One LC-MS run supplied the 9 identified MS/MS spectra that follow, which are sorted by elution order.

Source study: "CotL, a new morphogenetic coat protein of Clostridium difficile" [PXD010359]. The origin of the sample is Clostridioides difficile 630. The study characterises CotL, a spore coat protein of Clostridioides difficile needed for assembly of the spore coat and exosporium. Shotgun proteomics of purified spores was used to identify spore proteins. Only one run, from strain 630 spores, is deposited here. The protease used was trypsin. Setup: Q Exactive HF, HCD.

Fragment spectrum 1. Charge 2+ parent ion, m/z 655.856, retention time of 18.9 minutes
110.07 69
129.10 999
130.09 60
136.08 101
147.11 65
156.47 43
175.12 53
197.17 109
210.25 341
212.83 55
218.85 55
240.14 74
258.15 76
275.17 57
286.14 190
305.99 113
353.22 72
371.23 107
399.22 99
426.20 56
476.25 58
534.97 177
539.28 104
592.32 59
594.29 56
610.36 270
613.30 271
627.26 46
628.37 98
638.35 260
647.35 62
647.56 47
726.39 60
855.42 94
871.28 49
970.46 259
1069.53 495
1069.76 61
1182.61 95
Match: KIVDEIHNSGAK (99%)
Peaks accounted for:
110.07	Imm-H
129.10	y1-H2O
130.09	y1-NH3
147.11	y1
258.15	y3-NH3
275.17	y3
476.25	y5
613.30	y6
647.35	precursor-NH3++
726.39	y7
855.42	y8
970.46	y9
1069.53	y10
1182.61	y11

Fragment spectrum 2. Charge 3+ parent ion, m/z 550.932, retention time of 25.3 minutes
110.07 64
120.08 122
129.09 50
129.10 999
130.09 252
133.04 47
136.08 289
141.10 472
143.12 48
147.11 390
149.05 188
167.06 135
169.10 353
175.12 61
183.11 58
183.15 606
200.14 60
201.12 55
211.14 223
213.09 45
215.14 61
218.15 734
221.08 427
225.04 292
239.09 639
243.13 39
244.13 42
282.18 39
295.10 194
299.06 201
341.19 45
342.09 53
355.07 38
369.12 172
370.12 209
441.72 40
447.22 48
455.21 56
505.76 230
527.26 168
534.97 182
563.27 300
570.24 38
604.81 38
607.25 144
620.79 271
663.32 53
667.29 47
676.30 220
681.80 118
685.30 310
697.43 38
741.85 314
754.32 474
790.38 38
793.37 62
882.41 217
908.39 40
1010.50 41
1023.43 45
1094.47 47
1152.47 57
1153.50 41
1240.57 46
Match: APIEDDKKFC(+57.02)NDAK (99%)
Peaks accounted for:
120.08	Imm-F
129.10	y1-H2O
130.09	y1-NH3
133.04	Imm-C(cam)
141.10	a2
147.11	y1
169.10	b2
183.15	internal PI-CO
200.14	y2-H2O
201.12	y2-NH3
211.14	internal PI
215.14	internal IE-CO
218.15	y2
243.13	internal IE
244.13	internal DK
282.18	b3
441.72	y7++
447.22	y4
455.21	internal PIED
505.76	y8++
527.26	y13+++
563.27	y9++
607.25	y5
620.79	y10++
676.30	y11-H2O++
685.30	y11++
741.85	y12++
754.32	y6
790.38	y13++
882.41	y7
1010.50	y8
1240.57	y10

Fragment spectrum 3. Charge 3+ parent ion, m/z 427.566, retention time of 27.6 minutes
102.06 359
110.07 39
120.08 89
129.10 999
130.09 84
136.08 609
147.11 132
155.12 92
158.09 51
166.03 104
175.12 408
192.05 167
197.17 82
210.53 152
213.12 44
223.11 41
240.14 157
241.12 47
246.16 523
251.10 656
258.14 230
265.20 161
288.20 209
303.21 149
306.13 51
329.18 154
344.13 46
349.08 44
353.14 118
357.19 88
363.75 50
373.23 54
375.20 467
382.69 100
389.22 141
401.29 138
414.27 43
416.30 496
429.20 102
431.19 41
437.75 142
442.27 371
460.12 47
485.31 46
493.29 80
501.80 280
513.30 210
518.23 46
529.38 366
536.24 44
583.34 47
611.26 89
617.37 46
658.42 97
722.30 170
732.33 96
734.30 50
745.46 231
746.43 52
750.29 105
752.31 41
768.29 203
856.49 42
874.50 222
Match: DYKESELLRK (99%)
Peaks accounted for:
102.06	Imm-E
129.10	y1-H2O
130.09	y1-NH3
136.08	Imm-Y
147.11	y1
251.10	a2
265.20	y4++
303.21	y2
373.23	y6++
389.22	y9+++
416.30	y3
437.75	y7++
493.29	y8-NH3++
501.80	y8++
518.23	b4-H2O
529.38	y4
536.24	b4
583.34	y9++
658.42	y5
734.30	b6-H2O
745.46	y6
752.31	b6
856.49	y7-H2O
874.50	y7

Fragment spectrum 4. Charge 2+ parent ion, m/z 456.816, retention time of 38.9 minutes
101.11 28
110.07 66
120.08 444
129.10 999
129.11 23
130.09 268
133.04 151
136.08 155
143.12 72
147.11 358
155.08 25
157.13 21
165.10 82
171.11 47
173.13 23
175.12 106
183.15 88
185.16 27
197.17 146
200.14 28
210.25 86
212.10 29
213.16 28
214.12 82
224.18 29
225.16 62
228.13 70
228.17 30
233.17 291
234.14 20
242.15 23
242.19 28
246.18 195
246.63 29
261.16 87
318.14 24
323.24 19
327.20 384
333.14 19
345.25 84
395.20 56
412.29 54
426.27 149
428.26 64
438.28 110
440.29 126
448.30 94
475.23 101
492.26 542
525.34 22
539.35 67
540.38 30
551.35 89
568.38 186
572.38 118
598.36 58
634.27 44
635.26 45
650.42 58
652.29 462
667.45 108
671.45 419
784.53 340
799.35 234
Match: KLVNIVVK (99%)
Peaks accounted for:
101.11	a1
129.10	y1-H2O
130.09	y1-NH3
147.11	y1
224.18	b2-H2O
225.16	b2-NH3
228.17	y2-H2O
242.19	b2
246.18	y2
323.24	b3-H2O
327.20	internal LVN
345.25	y3
426.27	internal VNIV
438.28	b4-NH3
440.29	internal LVNI
448.30	precursor-NH3++
540.38	a5
551.35	b5-NH3
568.38	b5
572.38	y5
650.42	b6-NH3
667.45	b6
671.45	y6
784.53	y7

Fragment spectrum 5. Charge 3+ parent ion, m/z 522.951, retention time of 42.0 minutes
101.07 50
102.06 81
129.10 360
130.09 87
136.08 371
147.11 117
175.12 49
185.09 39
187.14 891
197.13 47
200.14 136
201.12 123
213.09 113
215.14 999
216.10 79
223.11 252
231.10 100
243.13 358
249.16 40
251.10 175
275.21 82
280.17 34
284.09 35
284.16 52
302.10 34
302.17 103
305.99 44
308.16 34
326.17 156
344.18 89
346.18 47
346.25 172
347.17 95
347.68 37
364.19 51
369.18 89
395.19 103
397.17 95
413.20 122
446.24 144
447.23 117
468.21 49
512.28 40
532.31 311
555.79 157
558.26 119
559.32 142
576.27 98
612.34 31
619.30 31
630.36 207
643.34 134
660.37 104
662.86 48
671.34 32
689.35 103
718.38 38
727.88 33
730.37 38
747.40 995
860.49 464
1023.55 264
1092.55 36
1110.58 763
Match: IETISYISQGEAKK (99%)
Peaks accounted for:
101.07	Imm-Q
102.06	Imm-E
129.10	y1-H2O
130.09	y1-NH3
136.08	Imm-Y
147.11	y1
200.14	internal AK
201.12	internal IS
213.09	internal ET-H2O
215.14	a2
216.10	internal SQ
223.11	internal SY-CO
231.10	internal ET
243.13	b2
251.10	internal SY
275.21	y2
284.16	internal TIS-H2O
302.17	internal TIS
326.17	b3-H2O
344.18	b3
346.18	internal ISY-H2O
346.25	y3
364.19	internal ISY
512.28	y9++
532.31	y5
555.79	y10++
612.34	y11++
643.34	y6-NH3
660.37	y6
662.86	y12++
689.35	b6-H2O
718.38	y13-H2O++
730.37	y7-NH3
747.40	y7
860.49	y8
1023.55	y9
1092.55	b10
1110.58	y10

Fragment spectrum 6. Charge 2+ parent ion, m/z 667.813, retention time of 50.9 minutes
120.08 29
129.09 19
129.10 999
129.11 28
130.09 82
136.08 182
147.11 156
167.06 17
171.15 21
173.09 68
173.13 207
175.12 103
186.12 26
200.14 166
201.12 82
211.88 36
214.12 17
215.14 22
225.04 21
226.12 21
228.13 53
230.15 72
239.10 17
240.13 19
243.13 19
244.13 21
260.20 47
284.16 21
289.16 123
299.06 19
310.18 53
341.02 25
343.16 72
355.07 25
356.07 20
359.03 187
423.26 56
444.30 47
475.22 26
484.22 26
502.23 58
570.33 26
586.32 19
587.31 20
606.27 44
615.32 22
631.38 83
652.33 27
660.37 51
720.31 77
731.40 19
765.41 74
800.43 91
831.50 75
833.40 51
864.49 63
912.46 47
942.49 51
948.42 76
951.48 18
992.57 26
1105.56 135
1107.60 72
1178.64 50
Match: (-17.03)-QFKDINMADNR (90%)
Peaks accounted for:
120.08	Imm-F
129.11	Imm-R
175.12	y1
289.16	y2
475.22	y4
484.22	b4-H2O
502.23	b4
606.27	y5
615.32	b5
720.31	y6
833.40	y7
948.42	y8
Looks chimeric with: TKYNLEYYIK (2+, m/z 667.85): y1 147.11, b2 230.15, y2 260.20, y3 423.26, y4 586.32, y7 942.49, y8 1105.56

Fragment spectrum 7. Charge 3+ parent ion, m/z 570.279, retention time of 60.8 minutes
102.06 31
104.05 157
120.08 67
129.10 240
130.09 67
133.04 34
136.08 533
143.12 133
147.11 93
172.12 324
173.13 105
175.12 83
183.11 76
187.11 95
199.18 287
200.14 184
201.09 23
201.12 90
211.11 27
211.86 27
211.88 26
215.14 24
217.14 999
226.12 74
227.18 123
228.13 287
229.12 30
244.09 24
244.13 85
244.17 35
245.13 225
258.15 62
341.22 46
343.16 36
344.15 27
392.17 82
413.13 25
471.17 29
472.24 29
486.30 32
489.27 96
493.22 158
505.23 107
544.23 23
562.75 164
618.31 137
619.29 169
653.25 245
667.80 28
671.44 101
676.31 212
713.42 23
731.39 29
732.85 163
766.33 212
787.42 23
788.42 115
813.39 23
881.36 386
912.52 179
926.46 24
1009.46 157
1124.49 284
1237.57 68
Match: MIINIDKDLC(+57.02)TGC(+57.02)R (99%)
Peaks accounted for:
104.05	Imm-M
133.04	Imm-C(cam)
175.12	y1
199.18	internal II-CO
200.14	internal IN-CO
201.12	internal ID-CO
217.14	a2
227.18	internal II
228.13	internal IN
229.12	internal ID
244.13	internal DK
245.13	b2
341.22	internal IIN
343.16	internal NID
392.17	y3
472.24	b8++
493.22	y4
505.23	y8++
562.75	y9++
619.29	y10++
653.25	y5
667.80	y11-NH3++
676.31	y11++
732.85	y12++
766.33	y6
881.36	y7
926.46	b8-NH3
1009.46	y8
1124.49	y9
1237.57	y10

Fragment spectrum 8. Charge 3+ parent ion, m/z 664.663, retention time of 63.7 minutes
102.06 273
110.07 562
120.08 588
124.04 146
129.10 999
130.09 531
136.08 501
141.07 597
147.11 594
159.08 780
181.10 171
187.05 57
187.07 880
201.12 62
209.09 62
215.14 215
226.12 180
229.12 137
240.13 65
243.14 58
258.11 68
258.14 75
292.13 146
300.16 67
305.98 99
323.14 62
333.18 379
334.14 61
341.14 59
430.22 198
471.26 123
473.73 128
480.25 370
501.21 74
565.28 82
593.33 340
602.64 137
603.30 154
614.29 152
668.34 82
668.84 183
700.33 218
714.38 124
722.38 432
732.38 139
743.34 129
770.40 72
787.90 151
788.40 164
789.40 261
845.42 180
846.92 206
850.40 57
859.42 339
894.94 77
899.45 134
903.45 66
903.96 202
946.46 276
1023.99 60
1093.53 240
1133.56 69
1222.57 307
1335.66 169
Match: GELDNKLEFSHEIFGEK (99%)
Peaks accounted for:
102.06	Imm-E
110.07	Imm-H
120.08	Imm-F
129.10	y1-H2O
130.09	y1-NH3
147.11	y1
159.08	a2
187.07	b2
201.12	internal LD-CO
229.12	internal LD
258.14	y2-H2O
300.16	b3
333.18	y3
334.14	internal FGE
430.22	y7++
471.26	internal LDNK
473.73	y8++
480.25	y4
501.21	internal EFSH
593.33	y5
602.64	y15+++
668.34	y11++
700.33	b12++
722.38	y6
732.38	y12++
770.40	b7
789.40	y13++
846.92	y14++
850.40	b15-NH3++
859.42	y7
894.94	y15-NH3++
899.45	b8
903.45	y15++
946.46	y8
1093.53	y9
1133.56	b10
1222.57	y10
1335.66	y11

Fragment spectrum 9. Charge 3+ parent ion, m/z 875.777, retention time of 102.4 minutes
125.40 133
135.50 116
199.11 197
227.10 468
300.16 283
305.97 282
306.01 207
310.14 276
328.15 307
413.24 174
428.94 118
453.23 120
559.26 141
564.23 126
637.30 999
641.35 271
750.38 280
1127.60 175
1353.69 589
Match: IEGIIDIAC(+57.02)SSIPETYILPDFMK (90%)
Peaks accounted for:
199.11	internal PE-CO
227.10	internal PE
300.16	b3
310.14	internal PET-H2O
328.15	internal PET
413.24	b4
637.30	y5
641.35	b6
750.38	y6
1127.60	y9
1353.69	y11